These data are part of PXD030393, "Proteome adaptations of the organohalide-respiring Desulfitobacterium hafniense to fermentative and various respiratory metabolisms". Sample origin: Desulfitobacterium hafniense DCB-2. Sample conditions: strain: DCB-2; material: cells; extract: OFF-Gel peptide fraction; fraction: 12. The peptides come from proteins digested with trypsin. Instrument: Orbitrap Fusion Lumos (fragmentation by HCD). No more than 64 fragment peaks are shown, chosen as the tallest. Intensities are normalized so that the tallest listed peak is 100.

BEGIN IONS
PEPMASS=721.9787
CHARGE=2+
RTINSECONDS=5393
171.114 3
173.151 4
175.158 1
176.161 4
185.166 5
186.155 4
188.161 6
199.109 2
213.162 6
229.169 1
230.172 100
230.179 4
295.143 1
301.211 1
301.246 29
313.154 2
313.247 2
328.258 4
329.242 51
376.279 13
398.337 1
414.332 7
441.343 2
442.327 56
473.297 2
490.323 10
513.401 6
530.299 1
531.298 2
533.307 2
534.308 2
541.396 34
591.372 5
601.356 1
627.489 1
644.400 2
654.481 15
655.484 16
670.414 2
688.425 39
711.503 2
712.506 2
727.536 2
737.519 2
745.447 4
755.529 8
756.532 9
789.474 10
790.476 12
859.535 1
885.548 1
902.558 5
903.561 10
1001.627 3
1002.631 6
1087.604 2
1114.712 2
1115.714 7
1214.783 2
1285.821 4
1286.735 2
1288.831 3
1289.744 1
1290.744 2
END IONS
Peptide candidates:
1) [TMT6plex]-VLVLTPTNK[TMT6plex] (0.99)
Modifications: a TMT 6/10/11-plex tag on the N-terminus and a TMT 6/10/11-plex tag on K9
Molecular formula: C61[13C]8H121N13[15N]2O17
Theoretical neutral mass: 1441.9274 Da
Precursor mass error: +10.7 ppm
Explained intensity: 76%
Cleavages seen: 8 of 8
Species: Desulfitobacterium hafniense
Identified fragments:
y1+	376.279
y2+	490.323
y3+	591.372
y4+	688.425
y5+	789.474
y6+	902.558
y7+	1001.627
y8+	1114.712
b1+	329.242
b2+	442.327
b3+	541.396
b4+	654.481
b5+	755.529
y2-NH3+	473.297
y4-H2O+	670.414
b5-H2O+	737.519
a1+	301.246
a2+	414.332
a3+	513.401
a5+	727.536
internal-TP-CO	171.114
internal-LV-CO	185.166
internal-TP	199.109
internal-LV	213.162
internal-PTN-H2O	295.143
internal-PTN	313.154
cleaved tag	230.172